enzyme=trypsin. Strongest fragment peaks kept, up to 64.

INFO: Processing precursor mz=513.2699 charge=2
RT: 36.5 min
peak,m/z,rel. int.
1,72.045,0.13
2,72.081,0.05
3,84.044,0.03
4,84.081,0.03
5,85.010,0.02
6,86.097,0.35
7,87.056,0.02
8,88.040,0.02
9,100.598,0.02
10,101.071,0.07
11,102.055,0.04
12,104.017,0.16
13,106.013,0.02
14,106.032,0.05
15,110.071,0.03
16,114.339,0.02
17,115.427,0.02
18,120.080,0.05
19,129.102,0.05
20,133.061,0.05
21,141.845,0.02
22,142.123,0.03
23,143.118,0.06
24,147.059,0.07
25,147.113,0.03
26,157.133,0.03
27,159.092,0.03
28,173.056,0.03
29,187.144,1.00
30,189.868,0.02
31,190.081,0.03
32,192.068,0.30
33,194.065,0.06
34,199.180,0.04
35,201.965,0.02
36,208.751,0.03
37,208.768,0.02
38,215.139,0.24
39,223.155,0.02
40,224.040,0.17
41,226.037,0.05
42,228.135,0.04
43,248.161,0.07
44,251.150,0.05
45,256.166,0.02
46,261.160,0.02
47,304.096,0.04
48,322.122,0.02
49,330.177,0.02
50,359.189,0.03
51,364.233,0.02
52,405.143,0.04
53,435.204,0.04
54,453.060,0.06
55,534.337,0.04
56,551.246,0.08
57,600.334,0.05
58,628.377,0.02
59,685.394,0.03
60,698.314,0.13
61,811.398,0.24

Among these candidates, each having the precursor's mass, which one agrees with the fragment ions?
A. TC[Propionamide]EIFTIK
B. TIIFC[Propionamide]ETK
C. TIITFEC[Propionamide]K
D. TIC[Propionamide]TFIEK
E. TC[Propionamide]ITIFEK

Candidate B. The number of matched b and y ions is 2 for A, 6 for B, 4 for C, 3 for D and 1 for E.

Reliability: 99%
Fragment ions: 84.044 immonium E-18 | 84.081 immonium K-17 | 86.097 immonium L/I | 102.055 immonium E | 120.080 immonium F | 129.102 y1-18 | 147.113 y1 | 187.144 a2 | 215.139 b2 | 248.161 y2 | 261.160 internal-IF | 304.096 internal-C[Propionamide]E | 322.122 internal-FC[Propionamide] | 359.189 y3-18 | 405.143 internal-C[Propionamide]ET | 435.204 internal-IFC[Propionamide] | 551.246 y4 | 698.314 y5 | 811.398 y6